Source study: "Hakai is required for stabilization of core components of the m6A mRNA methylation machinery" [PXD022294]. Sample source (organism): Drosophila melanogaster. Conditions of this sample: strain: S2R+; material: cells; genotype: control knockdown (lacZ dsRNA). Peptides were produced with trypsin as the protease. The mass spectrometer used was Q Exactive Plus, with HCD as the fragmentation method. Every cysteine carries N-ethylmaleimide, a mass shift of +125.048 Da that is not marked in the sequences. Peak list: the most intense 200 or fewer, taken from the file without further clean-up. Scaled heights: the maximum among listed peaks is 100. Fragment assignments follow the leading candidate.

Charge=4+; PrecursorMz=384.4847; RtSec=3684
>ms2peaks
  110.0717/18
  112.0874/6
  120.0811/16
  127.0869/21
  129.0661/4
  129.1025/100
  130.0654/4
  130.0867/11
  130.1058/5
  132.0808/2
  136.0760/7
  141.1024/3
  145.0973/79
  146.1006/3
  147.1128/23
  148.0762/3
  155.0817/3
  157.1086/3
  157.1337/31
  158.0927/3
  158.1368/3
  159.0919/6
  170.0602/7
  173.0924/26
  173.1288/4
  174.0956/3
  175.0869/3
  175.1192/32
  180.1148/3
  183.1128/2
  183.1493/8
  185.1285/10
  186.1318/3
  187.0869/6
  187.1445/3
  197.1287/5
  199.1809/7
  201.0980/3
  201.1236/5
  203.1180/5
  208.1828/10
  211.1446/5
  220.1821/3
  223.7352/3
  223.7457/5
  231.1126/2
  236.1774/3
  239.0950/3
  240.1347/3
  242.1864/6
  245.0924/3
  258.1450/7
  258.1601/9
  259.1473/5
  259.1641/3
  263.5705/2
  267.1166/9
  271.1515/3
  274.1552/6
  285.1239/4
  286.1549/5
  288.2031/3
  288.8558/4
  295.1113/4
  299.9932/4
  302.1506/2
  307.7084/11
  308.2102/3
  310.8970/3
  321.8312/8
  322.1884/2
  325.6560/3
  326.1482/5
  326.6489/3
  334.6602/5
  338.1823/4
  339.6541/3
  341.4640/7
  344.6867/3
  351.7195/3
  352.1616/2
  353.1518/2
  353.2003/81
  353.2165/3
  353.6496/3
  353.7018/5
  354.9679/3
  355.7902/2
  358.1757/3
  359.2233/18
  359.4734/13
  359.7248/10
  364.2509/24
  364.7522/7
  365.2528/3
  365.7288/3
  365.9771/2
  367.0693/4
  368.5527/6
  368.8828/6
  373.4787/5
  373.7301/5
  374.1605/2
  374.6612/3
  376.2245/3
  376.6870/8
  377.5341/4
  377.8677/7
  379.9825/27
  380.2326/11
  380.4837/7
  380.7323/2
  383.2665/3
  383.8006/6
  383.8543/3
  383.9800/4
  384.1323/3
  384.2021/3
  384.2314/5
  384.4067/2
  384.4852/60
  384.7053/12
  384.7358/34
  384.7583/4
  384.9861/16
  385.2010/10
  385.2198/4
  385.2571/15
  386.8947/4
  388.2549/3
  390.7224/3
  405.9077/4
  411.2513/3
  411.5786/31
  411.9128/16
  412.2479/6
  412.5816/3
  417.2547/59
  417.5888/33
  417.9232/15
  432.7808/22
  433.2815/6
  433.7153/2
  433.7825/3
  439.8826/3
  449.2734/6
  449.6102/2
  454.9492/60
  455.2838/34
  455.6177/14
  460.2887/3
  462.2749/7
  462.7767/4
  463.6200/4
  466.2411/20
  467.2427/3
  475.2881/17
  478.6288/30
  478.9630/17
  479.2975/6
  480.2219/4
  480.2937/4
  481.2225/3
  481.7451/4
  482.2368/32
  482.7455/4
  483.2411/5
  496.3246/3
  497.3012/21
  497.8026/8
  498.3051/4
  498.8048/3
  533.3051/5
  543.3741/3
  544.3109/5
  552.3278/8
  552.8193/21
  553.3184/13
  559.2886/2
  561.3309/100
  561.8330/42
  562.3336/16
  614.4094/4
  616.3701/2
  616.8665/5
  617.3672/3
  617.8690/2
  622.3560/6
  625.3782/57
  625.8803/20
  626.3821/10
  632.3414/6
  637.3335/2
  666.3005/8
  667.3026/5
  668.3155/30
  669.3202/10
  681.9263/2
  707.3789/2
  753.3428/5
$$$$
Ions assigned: 175.1192 y(1) | 543.3741 y(4) | 614.4094 y(5) | 307.7084 y(5)^2 | 364.2509 y(6)^2 | 432.7808 y(7)^2 | 288.8558 y(7)^3 | 497.3012 y(8)^2 | 561.3309 y(9)^2 | 625.3782 y(10)^2 | 417.2547 y(10)^3 | 681.9263 y(11)^2 | 454.9492 y(11)^3 | 341.4640 y(11)^4 | 478.6288 y(12)^3 | 359.2233 y(12)^4 | 173.0924 b(2) | 157.1086 y(1)-H2O | 158.0927 y(1)-NH3 | 552.3278 y(9)-H2O^2 | 552.8193 y(9)-NH3^2 | 616.3701 y(10)-H2O^2 | 616.8665 y(10)-NH3^2 | 155.0817 b(2)-H2O | 145.0973 a(2) | 379.9825 prec-H2O^4 | 380.2326 prec-NH3^4 | 384.4852 prec^4 | 157.1337 int. AI-CO | 185.1285 int. AI | 242.1864 int. IK | 322.1884 int. HLA | 110.0717 imm(H) | 112.0874 imm(R-NH3) | 146.1006 a(2)+i | 158.1368 int. AI-CO+i | 174.0956 b(2)+i | 186.1318 int. AI+i | 308.2102 y(5)^2+i | 359.4734 y(12)^4+i | 359.7248 y(12)^4+2i | 364.7522 y(6)^2+i | 365.2528 y(6)^2+2i | 380.4837 prec-NH3^4+i | 380.7323 prec-NH3^4+2i | 384.7358 prec^4+i | 384.9861 prec^4+2i | 417.5888 y(10)^3+i | 417.9232 y(10)^3+2i | 433.2815 y(7)^2+i | 433.7825 y(7)^2+2i | 455.2838 y(11)^3+i | 455.6177 y(11)^3+2i | 478.9630 y(12)^3+i | 479.2975 y(12)^3+2i | 497.8026 y(8)^2+i | 498.3051 y(8)^2+2i | 498.8048 y(8)^2+3i | 553.3184 y(9)-NH3^2+i | 561.8330 y(9)^2+i | 562.3336 y(9)^2+2i | 617.3672 y(10)-NH3^2+i | 617.8690 y(10)-NH3^2+2i | 625.8803 y(10)^2+i | 626.3821 y(10)^2+2i
Interpretation: TAIKQEHLAVLRR (firm)
Modifications: none
Chemical formula: C67H119N23O18
Monoisotopic mass: 1533.9103 Da
Mass error: -0.4 ppm
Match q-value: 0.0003